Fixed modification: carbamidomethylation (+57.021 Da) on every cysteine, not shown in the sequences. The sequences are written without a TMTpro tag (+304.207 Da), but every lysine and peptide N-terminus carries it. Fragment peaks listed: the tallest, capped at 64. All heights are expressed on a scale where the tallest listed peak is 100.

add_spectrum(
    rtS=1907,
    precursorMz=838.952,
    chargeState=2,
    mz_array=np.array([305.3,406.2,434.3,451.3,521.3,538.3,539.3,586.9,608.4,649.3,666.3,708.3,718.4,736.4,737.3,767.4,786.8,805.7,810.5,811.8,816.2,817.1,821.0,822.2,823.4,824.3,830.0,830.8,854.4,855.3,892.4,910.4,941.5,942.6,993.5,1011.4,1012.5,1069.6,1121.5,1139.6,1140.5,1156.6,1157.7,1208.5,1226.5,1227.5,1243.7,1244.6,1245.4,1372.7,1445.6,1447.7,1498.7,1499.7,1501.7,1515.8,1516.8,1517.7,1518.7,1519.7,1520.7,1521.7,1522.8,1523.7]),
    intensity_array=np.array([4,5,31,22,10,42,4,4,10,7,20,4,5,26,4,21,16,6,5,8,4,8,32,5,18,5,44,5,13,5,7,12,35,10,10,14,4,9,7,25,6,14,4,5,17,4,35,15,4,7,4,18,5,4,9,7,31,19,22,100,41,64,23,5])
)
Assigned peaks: 406.2 (a1), 434.3 (b1), 451.3 (y1), 521.3 (b2), 538.3 (y2), 539.3 (y2 13C), 608.4 (b3), 649.3 (y3-NH3), 666.3 (y3), 708.3 (a4), 718.4 (b4-H2O), 736.4 (b4), 737.3 (b4 13C), 767.4 (y4), 823.4 (b5), 824.3 (b5 13C), 830.0 (parent-H2O^2+), 854.4 (y5), 855.3 (y5 13C), 892.4 (b6-H2O), 910.4 (b6), 941.5 (y6), 942.6 (y6 13C), 993.5 (b7-H2O), 1011.4 (b7), 1012.5 (b7 13C), 1069.6 (y7), 1121.5 (b8-H2O), 1139.6 (b8), 1140.5 (b8 13C), 1156.6 (y8), 1157.7 (y8 13C), 1208.5 (b9-H2O), 1226.5 (b9), 1227.5 (b9 13C), 1243.7 (y9), 1244.6 (y9 13C)
Peptide matches:
  ESSQSSTQSK (99%)
Mods: only the fixed ones; Explained intensity: 54%; Bond coverage: 9 of 9; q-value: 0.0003; Protein match: DNA/RNA-binding protein KIN17 (KIN, O60870); Position in protein: 243-252; Organism: Homo sapiens; Neutral mass: 1675.889 Da

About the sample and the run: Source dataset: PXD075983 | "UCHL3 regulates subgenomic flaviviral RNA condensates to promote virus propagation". The sample was taken from Homo sapiens. Biotin-labelled proteins captured on streptavidin magnetic beads, eluted by boiling, digested, TMT labelled, peptides fractionated; LC-MS/MS on Q Exactive Orbitrap. Sample conditions: strain: HEK293; material: streptavidin pulldown of cell lysate; extract: biotinylated proteins (BASU proximity labelling, streptavidin enrichment); mixed conditions: ZIKV sfRNA-BoxB or control RNA motif, Zika virus or mock infection. Digestion of the proteins employed trypsin. Which instrument and fragmentation? Q Exactive HF and CID. Fragments were measured at unit resolution, so match them within 0.5 m/z.